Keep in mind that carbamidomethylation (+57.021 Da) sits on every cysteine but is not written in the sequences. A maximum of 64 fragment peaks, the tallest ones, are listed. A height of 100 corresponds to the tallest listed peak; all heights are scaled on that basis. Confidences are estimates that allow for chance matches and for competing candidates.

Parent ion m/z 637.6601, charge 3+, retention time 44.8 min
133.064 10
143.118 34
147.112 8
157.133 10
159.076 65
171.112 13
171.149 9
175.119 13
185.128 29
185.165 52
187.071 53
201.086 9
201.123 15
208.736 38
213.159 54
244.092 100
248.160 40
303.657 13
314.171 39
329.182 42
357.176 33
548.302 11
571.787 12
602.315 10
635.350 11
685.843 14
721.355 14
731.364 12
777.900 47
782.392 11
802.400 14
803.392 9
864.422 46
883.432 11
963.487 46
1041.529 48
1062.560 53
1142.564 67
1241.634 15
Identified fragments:
147.112: y1 +K
248.160: y2 +T
548.302: y5 +GKD
1041.529: y10
1142.564: y11 +T
571.787: y11^2+
1241.634: y12 +V
685.843: y13^2+ +E
721.355: y14^2+ +A
777.900: y15^2+ +L
187.071: b2 +DA
244.092: b3 +G
357.176: b4 +I
159.076: a2
329.182: a4
143.118: int(GI-CO)
157.133: int(LA-CO)
171.112: int(GI)
185.128: int(LA)
201.086: int(AE)
201.123: int(VT)
314.171: int(LAE)
Top candidate: DAGILAEVTGTTSFGKDTK, probability 0.99
Formula: C82H135N21O31
Theoretical neutral mass: 1909.9633 Da
Explained intensity: 64%
Bond coverage: 11 of 18
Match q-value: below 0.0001
Probably co-isolated: VLVVNDAFELR (2+), giving y1 175.119, b2 213.159, y5 635.350, y7 864.422, y8 963.487, y9 1062.560

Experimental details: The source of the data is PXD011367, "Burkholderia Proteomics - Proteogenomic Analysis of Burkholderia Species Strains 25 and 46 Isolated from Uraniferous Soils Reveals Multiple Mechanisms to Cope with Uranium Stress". The biological source of the sample is Burkholderia sp. H5.7(2011). The sample: strain: SRS-46; genome: SAMN08567954; material: cells; treatment: untreated (no uranium); dose: 0 µM uranium; time: 1 day; medium: 4 M medium with 0.04% yeast extract. Digestion: trypsin. Source instrument: Q Exactive.